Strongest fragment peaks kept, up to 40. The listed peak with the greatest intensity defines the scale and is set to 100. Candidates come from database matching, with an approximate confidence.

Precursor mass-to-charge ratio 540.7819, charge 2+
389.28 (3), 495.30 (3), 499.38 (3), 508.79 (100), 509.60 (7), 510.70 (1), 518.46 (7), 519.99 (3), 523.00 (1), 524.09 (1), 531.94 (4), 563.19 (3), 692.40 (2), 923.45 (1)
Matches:
1. (tmt)-M(ox)ADELTR [0.90]
Elemental formula: C41[13C]4H78N11[15N]O16S
Error: +0.8 ppm
Share of listed intensity explained: 13%
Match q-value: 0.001
Protein's organism: Paratrimastix pyriformis
Neutral mass: 1079.549 Da
Fragment annotation: 389.28 y3, 518.46 y4, 531.94 precursor-H2O^2+, 563.19 b3, 692.40 b4

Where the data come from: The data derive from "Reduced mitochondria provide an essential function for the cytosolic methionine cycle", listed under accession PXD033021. Organism: Paratrimastix pyriformis. Sample details: material: cells; tmt channels: differential centrifugation subcellular fractions (LOPIT). Proteins were subjected to digestion with trypsin. For these measurements the instrument was Orbitrap Fusion and fragmentation was done by CID. Fragment masses are of low resolution, good to about 0.5 m/z.